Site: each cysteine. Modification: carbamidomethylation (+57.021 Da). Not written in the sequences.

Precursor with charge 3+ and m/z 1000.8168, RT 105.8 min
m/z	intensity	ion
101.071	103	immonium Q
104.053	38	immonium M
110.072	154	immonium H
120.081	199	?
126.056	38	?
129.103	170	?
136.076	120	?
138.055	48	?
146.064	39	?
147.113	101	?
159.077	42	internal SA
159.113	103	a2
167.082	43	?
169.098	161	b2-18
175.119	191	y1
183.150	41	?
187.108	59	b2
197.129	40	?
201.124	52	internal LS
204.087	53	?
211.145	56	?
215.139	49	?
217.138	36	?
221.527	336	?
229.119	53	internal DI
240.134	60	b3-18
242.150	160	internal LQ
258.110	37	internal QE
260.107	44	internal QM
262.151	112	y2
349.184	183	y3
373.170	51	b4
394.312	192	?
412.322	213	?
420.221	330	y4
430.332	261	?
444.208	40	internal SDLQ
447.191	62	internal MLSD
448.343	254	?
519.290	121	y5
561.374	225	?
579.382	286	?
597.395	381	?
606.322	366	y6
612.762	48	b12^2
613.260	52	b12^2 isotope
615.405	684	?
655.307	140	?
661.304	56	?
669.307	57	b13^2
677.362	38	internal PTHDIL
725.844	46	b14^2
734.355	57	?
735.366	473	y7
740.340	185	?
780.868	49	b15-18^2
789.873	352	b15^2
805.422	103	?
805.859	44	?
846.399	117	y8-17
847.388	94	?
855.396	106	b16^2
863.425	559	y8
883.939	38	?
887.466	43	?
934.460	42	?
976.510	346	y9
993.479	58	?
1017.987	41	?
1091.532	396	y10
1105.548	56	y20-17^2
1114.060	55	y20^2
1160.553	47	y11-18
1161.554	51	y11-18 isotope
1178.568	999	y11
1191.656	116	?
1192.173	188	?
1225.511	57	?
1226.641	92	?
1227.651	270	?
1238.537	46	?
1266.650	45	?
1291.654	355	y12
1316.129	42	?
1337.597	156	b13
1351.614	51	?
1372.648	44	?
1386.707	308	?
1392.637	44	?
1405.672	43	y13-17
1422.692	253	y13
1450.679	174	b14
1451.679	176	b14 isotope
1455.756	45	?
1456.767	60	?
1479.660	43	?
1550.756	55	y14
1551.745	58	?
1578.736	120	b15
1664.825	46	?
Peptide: VSADGSQEPTHDILQMLSDLQESVASSR (prob. 0.99)
Modifications: none | Molecular formula: C123H202N36O49S | Calculated monoisotopic mass: 2999.4142 Da | Matched intensity: 55% | Bond coverage: 19 of 27 | Protein's organism: Homo sapiens | Precursor neutral mass: 2999.429 Da | Order not shown by the fragments: V1-S2, A3-D4, G5-E8, P9-D12

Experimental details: Taxonomy: Homo sapiens. The sample: material: bladder tissue; method: LC-MS/MS, Q Exactive HF. The digestion used trypsin. Fragmentation was carried out by HCD.